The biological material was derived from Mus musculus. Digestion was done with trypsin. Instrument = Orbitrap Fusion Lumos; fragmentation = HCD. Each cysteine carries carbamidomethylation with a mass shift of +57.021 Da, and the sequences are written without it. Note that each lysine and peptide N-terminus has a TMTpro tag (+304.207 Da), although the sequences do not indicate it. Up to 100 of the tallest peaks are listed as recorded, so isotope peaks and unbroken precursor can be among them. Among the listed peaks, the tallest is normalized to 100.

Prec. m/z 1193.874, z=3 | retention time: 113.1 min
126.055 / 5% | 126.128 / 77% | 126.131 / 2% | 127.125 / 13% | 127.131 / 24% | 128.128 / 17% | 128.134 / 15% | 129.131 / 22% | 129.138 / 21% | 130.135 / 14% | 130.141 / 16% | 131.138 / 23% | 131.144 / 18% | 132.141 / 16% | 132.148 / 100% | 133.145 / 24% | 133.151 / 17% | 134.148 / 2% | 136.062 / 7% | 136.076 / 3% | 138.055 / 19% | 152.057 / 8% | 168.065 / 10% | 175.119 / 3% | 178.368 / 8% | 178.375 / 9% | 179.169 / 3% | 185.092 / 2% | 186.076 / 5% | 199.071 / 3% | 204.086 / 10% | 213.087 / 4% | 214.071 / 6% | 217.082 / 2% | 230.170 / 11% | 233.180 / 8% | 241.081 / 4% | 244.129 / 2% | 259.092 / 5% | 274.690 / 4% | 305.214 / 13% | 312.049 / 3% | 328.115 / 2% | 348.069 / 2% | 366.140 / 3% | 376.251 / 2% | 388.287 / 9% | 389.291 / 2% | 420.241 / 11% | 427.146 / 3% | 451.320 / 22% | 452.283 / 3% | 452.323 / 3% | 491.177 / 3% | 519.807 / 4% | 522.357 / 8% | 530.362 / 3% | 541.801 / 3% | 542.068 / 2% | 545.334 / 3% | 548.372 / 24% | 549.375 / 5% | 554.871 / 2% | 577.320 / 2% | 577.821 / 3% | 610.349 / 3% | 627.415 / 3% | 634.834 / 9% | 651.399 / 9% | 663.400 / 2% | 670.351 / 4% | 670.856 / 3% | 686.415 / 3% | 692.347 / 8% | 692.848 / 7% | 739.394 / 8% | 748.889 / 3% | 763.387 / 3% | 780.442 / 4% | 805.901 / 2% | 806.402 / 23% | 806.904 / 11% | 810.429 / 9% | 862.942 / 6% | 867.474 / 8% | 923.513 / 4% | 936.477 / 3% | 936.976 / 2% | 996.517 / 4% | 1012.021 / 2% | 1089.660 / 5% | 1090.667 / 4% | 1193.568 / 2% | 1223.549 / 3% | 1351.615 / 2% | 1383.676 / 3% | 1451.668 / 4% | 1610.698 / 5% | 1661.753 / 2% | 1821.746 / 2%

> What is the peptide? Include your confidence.
DAKDDDDIDLFGS[Phospho]DDEEESEEAK - 99%

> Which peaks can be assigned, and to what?
132.148 tag reporter, 126.128 tag reporter, 133.145 tag reporter, 127.131 tag reporter, 806.402 b9^2, 131.138 tag reporter, 129.131 tag reporter, 451.320 y1, 129.138 tag reporter, 131.144 tag reporter, 128.128 tag reporter, 133.151 tag reporter, 132.141 tag reporter, 130.141 tag reporter, 128.134 tag reporter, 130.135 tag reporter, 305.214 tag ion, 127.125 tag reporter, 806.904 b9^2 M+1, 420.241 b1, 651.399 y3, 634.834 b6^2, 692.347 b7^2, 522.357 y2, 867.474 y5, 692.848 b7^2 M+1, 862.942 b10^2, 1610.698 y12-H3PO4, 519.807 b4^2, 780.442 y4, 996.517 y6, 452.323 y1 M+1, 577.821 b5^2 M+1, 936.477 b11^2, 748.889 b8^2, 1383.676 b7, 126.131 tag reporter, 134.148 tag reporter, 1351.615 y9-H2O, 936.976 b11^2 M+1, 577.320 b5^2